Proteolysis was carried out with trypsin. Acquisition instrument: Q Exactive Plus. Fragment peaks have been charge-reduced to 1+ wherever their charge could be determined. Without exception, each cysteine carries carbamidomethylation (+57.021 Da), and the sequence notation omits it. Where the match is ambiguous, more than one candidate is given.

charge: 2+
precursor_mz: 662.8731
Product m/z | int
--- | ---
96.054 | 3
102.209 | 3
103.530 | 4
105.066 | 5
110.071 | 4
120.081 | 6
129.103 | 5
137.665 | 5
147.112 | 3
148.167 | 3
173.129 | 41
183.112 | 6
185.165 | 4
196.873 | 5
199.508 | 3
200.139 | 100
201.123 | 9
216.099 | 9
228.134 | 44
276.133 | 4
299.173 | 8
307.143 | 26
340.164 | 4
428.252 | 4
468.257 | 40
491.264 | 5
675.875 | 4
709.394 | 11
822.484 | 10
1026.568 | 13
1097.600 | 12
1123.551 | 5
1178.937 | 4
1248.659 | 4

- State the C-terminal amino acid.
  The residue is lysine (K).

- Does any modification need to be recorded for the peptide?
  No, there is none to report.

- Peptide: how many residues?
  12 residues in total.

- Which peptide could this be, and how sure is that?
  NIAGFIIQPSHK
Confidence in the match: 0.99

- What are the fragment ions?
  y1+ +K (147.112), y4+ +PSH (468.257), y6+ +IQ (709.394), y7+ +I (822.484), y9+ +GF (1026.568), y10+ +A (1097.600), b2+ +NI (228.134), b3+ +A (299.173), y1-H2O+ (129.103), a2+ (200.139), int(AGF) (276.133), H immonium (110.071), F immonium (120.081)

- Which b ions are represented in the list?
  b2 and b3.